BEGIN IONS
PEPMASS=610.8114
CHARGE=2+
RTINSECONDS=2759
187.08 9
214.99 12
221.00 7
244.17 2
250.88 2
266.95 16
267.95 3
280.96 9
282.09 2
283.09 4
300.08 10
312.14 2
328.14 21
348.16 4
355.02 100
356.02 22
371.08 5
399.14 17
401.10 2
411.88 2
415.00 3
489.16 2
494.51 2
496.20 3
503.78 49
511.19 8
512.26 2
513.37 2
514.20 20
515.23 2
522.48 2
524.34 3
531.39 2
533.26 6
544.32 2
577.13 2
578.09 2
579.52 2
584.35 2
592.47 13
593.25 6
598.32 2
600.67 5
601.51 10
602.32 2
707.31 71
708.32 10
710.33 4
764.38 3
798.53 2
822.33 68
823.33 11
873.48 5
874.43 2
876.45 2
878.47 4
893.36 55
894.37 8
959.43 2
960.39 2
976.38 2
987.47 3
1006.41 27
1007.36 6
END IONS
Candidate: DVLADPVYNSK
Confidence: firm, 99%
Modifications: none
Molecular formula: C54H85N13O19
Calculated monoisotopic mass: 1219.6085 Da
Matched intensity: 64%
Cleavages seen: 7 of 10
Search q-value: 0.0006
Residues whose order the peaks leave open: D1-V2, P6-V7, S10-K11
Identified fragments:
m/z 187.08: a2
m/z 214.99: b2
m/z 300.08: a3
m/z 328.14: b3
m/z 348.16: y3
m/z 371.08: a4
m/z 399.14: b4
m/z 411.88: y7²⁺
m/z 496.20: b5-H2O
m/z 503.78: y9²⁺
m/z 511.19: y4
m/z 512.26: y4 M+1
m/z 514.20: b5
m/z 515.23: b5 M+1
m/z 601.51: p-H2O²⁺
m/z 707.31: y6
m/z 708.32: y6 M+1
m/z 710.33: b7
m/z 822.33: y7
m/z 823.33: y7 M+1
m/z 873.48: b8
m/z 874.43: b8 M+1
m/z 893.36: y8
m/z 894.37: y8 M+1
m/z 987.47: b9
m/z 1006.41: y9
m/z 1007.36: y9 M+1

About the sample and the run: enzyme=trypsin. Mass spectrometer: LTQ Orbitrap Velos. Fragmentation method: CID. Expect fragment mass errors of up to 0.5 m/z.